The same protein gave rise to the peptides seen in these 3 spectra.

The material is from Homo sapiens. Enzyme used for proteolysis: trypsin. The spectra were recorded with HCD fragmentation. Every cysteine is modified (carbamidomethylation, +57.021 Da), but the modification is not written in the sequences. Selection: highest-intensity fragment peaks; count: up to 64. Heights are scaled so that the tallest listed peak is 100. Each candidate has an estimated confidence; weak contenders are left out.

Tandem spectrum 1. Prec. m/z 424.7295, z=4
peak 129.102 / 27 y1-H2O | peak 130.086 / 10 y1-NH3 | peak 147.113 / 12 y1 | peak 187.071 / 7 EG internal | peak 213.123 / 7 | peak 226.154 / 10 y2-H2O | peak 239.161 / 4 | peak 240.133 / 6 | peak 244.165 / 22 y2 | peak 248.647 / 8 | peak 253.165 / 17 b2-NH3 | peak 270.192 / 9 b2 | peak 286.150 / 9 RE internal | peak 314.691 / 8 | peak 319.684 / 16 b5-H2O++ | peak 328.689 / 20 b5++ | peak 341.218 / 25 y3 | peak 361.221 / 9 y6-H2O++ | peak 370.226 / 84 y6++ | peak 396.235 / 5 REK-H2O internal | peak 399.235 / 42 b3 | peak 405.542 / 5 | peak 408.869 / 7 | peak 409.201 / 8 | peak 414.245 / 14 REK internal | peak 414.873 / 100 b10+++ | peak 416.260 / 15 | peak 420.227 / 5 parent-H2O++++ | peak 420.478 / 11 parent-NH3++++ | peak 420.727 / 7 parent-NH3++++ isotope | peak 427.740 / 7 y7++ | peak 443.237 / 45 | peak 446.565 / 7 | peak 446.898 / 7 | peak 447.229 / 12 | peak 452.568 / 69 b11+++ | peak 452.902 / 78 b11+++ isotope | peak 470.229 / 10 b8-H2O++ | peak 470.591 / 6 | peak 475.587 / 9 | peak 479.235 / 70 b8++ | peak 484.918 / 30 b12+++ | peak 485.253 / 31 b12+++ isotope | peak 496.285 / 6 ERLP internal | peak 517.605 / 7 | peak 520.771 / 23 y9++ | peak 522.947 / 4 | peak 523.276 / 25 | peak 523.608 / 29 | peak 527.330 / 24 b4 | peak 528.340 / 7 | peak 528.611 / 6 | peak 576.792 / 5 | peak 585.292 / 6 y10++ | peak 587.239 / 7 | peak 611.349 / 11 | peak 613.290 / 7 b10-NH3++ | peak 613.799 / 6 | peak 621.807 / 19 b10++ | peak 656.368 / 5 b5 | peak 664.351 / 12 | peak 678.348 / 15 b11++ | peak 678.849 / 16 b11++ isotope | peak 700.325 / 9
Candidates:
- IREKEGEDERLPPK	secure

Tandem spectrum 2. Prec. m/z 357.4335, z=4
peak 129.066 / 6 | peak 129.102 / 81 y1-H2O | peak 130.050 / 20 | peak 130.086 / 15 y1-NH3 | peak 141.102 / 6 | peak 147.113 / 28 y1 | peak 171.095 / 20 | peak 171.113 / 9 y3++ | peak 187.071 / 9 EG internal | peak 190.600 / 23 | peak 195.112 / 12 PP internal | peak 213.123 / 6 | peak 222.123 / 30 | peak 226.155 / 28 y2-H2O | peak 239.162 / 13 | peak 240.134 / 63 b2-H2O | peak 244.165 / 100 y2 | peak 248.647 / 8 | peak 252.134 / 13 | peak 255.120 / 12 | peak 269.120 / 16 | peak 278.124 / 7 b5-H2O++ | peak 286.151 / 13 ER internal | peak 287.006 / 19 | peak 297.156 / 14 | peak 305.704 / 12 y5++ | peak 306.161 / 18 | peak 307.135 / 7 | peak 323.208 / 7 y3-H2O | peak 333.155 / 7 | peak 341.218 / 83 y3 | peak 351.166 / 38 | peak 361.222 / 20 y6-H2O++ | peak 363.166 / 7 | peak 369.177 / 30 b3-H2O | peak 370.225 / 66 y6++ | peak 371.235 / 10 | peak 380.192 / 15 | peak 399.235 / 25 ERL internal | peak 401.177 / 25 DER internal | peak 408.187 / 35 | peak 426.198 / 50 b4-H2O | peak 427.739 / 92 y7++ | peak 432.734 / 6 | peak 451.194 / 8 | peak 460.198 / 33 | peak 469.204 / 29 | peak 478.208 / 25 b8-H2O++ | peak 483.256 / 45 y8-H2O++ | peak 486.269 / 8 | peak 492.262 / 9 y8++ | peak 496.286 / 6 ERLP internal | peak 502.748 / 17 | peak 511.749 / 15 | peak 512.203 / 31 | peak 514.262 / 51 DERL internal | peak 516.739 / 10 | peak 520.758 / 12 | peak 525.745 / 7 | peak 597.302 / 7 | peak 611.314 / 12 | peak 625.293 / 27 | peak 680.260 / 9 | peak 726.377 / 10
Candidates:
- EKEGEDERLPPK	secure

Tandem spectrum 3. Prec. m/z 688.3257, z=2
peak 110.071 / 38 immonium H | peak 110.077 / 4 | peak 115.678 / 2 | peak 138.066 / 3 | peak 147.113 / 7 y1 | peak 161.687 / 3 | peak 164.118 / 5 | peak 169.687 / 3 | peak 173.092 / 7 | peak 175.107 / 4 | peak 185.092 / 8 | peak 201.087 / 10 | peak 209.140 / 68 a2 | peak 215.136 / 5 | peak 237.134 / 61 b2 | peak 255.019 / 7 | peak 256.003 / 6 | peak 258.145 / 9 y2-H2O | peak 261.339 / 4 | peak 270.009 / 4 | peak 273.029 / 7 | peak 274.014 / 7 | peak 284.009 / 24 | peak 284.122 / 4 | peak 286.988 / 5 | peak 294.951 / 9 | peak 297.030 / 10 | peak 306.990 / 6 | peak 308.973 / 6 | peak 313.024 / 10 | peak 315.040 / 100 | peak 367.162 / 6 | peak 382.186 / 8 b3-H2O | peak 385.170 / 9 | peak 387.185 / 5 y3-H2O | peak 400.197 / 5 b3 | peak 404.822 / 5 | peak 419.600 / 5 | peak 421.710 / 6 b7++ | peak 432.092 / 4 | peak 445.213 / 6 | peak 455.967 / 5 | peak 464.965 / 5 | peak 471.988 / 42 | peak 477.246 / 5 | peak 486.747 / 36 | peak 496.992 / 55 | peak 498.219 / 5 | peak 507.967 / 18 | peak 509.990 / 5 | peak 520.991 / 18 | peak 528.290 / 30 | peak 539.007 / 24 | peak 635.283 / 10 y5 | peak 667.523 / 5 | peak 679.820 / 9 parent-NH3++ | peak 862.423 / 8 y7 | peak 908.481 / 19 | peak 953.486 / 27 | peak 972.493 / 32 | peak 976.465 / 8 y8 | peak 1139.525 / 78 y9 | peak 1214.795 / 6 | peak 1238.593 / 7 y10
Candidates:
- HVYNNLTEEQ(+0.98)K	secure

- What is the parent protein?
  CXADR-like membrane protein (CLMP, Q9H6B4).

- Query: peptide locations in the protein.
  HVYNNLTEEQK (70-80), IREKEGEDERLPPK (169-182), EKEGEDERLPPK (171-182).

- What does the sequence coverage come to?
  They cover 25 of 373 residues (7%).